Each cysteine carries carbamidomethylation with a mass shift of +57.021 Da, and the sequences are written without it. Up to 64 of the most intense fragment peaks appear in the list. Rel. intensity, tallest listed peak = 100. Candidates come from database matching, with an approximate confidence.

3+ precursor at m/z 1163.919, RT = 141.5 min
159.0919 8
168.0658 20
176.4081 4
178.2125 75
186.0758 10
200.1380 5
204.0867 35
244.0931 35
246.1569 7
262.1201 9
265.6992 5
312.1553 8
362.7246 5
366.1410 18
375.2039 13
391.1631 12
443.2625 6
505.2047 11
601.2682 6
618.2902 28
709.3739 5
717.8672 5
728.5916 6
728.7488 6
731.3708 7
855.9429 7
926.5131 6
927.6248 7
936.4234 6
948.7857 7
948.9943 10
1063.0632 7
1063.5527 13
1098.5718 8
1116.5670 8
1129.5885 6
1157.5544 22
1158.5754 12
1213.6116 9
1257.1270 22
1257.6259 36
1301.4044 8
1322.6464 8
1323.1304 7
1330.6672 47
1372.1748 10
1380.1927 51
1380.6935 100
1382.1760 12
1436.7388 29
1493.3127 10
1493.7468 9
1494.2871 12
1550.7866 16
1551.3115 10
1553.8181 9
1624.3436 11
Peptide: DQFNLIVFSTEATQWRPSLVPASAENVNEAR (confidence 90%)
Modifications: none
Elemental formula: C154H237N43O50
Share of listed intensity explained: 54%
Backbone bonds with an ion: 14 of 30
Observed mass: 3488.735 Da
Residues the ladder does not order: D1-Q2, T10-E11, T13-R16, P17-V20, P21-N28, A30-R31
Peak identities: immonium W (159.0919) | b2 (244.0931) | y2 (246.1569) | y3 (375.2039) | b3 (391.1631) | b4 (505.2047) | b5-NH3 (601.2682) | b5 (618.2902) | b6 (731.3708) | y19++ (1063.0632) | y20++ (1098.5718) | y11 (1157.5544) | b20-NH3++ (1158.5754) | y22++ (1213.6116) | y23++ (1257.1270) | y23++ M+1 (1257.6259) | y24++ (1330.6672) | y25++ (1380.1927) | y25++ M+1 (1380.6935) | y26++ (1436.7388) | y15 (1553.8181)

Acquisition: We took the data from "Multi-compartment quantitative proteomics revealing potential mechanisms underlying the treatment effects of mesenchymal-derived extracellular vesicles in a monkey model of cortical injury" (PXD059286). The sample was taken from Macaca mulatta. Conditions of this sample: material: depleted plasma; health: cortical injury of primary motor cortex; time: 14 days after injury (before second infusion). Enzyme used for proteolysis: trypsin. The spectra come from Orbitrap Fusion Lumos, and fragmentation was by HCD.